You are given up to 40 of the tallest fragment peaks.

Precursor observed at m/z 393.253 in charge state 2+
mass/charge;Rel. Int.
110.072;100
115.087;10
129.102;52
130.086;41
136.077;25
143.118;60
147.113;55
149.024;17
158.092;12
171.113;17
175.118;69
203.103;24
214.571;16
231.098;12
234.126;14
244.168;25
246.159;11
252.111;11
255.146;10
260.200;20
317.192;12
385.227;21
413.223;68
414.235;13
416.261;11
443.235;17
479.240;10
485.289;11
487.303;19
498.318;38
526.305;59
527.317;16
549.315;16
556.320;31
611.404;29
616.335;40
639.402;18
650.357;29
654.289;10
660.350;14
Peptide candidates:
1. RANAILK, 0.85
Modifications: none | Elemental formula: C34H64N12O9 | Bonds covered: 3 of 6 | Residues whose order the peaks leave open: R1-A4
What each peak is: 413.22 [b4], 526.31 [b5], 147.11 [y1], 129.10 [y1-H2O], 130.09 [y1-NH3], 498.32 [a5], 611.40 [a6], 260.20 [y2], 639.40 [b6], 255.15 [b5-NH3++]

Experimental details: The biological source of the sample is Mycobacterium tuberculosis. Proteogenomic and multi-omics characterisation of Mycobacterium tuberculosis strain RUS_B0, a representative of the Beijing B0/W148 cluster, compared with reference strain H37Rv. Label-free proteomics of cultured cells was combined with genome and RNA-seq data to find expression differences, correct gene start sites and identify new genes; the H37Rv proteome came from a separate dataset. Recorded for this sample: material: cells; medium: Middlebrook 7H9 with OADC; extract: whole-cell lysate, in-gel trypsin digest. The sample was digested using trypsin. Source instrument: Q Exactive.